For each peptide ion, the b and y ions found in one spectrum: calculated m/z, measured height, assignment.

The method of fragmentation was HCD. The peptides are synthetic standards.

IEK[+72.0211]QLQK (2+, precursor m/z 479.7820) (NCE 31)
147.113	44	y1
243.134	41	b2
275.171	18	y2
342.700	1	b5 2+
358.719	9	y5 2+
388.255	23	y3
423.240	7	y6 2+
443.250	19	b3
516.314	19	y4
571.309	20	b4
684.393	10	b5
716.430	100	y5
812.451	1	b6
845.473	65	y6

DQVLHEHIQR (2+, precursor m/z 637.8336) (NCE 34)
175.119	22	y1
244.093	100	b2
297.156	2	b5 2+
303.178	10	y2
343.161	44	b3
410.215	37	y6 2+
416.262	11	y3
456.245	3	b4
466.757	23	y7 2+
516.291	12	y8 2+
550.778	2	b9 2+
553.320	41	y4
580.320	4	y9 2+
593.304	7	b5
682.363	53	y5
722.347	7	b6
819.422	89	y6
859.406	8	b7
932.506	59	y7
972.490	4	b8
1031.574	23	y8
1100.548	6	b9

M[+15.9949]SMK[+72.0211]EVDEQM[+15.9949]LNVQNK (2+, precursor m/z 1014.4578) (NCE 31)
147.113	21	y1
235.075	100	b2
261.156	42	y2
366.115	40	b3
389.214	35	y3
488.283	61	y4
566.231	31	b4
602.326	61	y5
695.274	50	b5
715.410	49	y6
990.504	21	y8
1038.412	25	b8
1119.546	56	y9
1234.573	45	y10
1333.642	59	y11
1462.684	58	y12
1639.701	15	b13
1662.800	3	y13

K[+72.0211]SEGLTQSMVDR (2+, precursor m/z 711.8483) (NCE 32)
175.119	44	y1
288.155	99	b2
290.146	13	y2
389.214	17	y3
417.198	30	b3
452.225	3	b8 2+
474.219	12	b4
520.255	23	y4
568.274	5	y10 2+
587.304	23	b5
607.287	58	y5
688.351	3	b6
735.345	53	y6
816.410	1	b7
836.393	100	y7
949.477	7	y8
1006.499	76	y9
1135.541	74	y10
1222.573	44	y11
1248.578	6	b11

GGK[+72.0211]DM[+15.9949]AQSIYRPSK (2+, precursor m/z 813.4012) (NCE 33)
147.113	14	y1
234.145	6	y2
315.166	65	b3
331.198	67	y3
430.193	45	b4
487.299	46	y4
577.229	8	b5
598.808	8	y10 2+
648.266	12	b6
650.362	63	y5
756.380	13	y12 2+
763.446	35	y6
776.324	6	b7
784.891	7	y13 2+
850.478	100	y7
978.537	59	y8
1049.574	77	y9
1196.609	16	y10
1295.605	25	b11
1311.636	22	y11

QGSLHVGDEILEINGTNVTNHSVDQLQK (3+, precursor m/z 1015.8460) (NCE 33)
147.113	74	y1
186.087	17	b2
273.119	29	b3
275.171	52	y2
388.255	39	y3
462.215	30	b9 2+
516.314	70	y4
518.757	31	b10 2+
523.262	63	b5
622.331	59	b6
631.341	45	y5
639.820	35	b12 2+
730.409	28	y6
770.889	28	y14 2+
817.441	94	y7
827.911	29	y15 2+
954.500	75	y8
1005.516	19	y18 2+
1036.506	48	b10
1068.543	53	y9
1149.590	29	b11
1169.591	100	y10
1212.604	28	y22 2+
1262.138	24	y23 2+
1268.659	27	y11
1278.632	75	b12
1329.641	22	b25 2+
1382.702	29	y12
1391.717	24	b13
1540.771	30	y14
1654.814	26	y15
1767.898	28	y16

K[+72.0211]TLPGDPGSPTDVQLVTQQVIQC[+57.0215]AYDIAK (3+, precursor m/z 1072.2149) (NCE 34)
147.113	48	y1
218.150	57	y2
302.171	37	b2
331.234	19	y3
415.255	100	b3
446.261	36	y4
609.324	45	y5
680.361	27	y6
684.356	57	b6
1067.555	39	b20 2+

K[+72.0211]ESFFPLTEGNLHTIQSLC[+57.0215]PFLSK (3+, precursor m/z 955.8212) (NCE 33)
147.113	24	y1
234.145	41	y2
330.166	100	b2
347.229	29	y3
417.198	91	b3
494.297	8	y4
564.266	20	b4
591.350	96	y5
604.795	5	b10 2+
711.335	9	b5
1029.538	5	y18 2+
1360.175	21	b23 2+

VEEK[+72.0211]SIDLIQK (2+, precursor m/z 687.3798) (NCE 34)
147.113	100	y1
229.118	63	b2
275.171	24	y2
358.161	12	b3
388.255	24	y3
501.340	16	y4
508.803	16	y8 2+
616.366	20	y5
729.451	14	y6
816.483	57	y7
1016.599	59	y8
1145.641	22	y9

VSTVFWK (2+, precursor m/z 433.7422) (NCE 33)
147.113	30	y1
187.108	20	b2
288.155	21	b3
290.168	3	y4 2+
333.192	100	y2
480.261	85	y3
579.329	20	y4
680.377	36	y5
767.409	54	y6

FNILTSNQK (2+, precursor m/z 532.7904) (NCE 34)
147.113	11	y1
262.119	100	b2
275.171	7	y2
375.203	10	b3
389.214	11	y3
476.246	22	y4
577.294	62	y5
690.378	57	y6
790.409	2	b7
803.462	31	y7
917.505	7	y8

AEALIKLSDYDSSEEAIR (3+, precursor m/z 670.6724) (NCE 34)
175.119	55	y1
201.087	46	b2
272.124	8	b3
288.203	4	y2
359.240	13	y3
385.208	34	b4
756.862	100	y13 2+
791.389	8	y7
813.404	81	y14 2+
969.986	5	y17 2+

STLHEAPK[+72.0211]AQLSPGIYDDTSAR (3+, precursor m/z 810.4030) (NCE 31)
175.119	30	y1
189.087	5	b2
302.171	17	b3
320.158	1	b6 2+
333.188	4	y3
434.236	21	y4
439.230	7	b4
468.743	16	b8 2+
499.233	1	y9 2+
504.261	26	b9 2+
547.759	88	y10 2+
549.263	14	y5
568.273	46	b5
591.275	10	y11 2+
624.833	10	b11 2+
639.310	42	b6
664.290	18	y6
736.362	8	b7
745.386	2	b14 2+
747.365	1	y14 2+
801.928	6	b15 2+
827.353	22	y7
847.423	1	y15 2+
931.468	24	y17 2+
936.479	30	b8
940.437	2	y8
997.458	28	y9
1007.516	47	b9
1094.511	100	y10
1135.574	8	b10
1181.543	22	y11
1248.658	6	b11
1294.627	5	y12
1335.690	5	b12
1422.686	3	y13
1489.765	1	b14
1493.723	1	y14

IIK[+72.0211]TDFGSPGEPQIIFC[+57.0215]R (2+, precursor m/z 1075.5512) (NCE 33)
175.119	19	y1
227.175	10	b2
427.292	37	b3
528.339	6	b4
609.306	2	b11 2+
643.366	7	b5
790.435	2	b6
847.456	2	b7
934.488	58	b8
1119.562	6	y9
1217.605	100	b11
1360.668	30	y12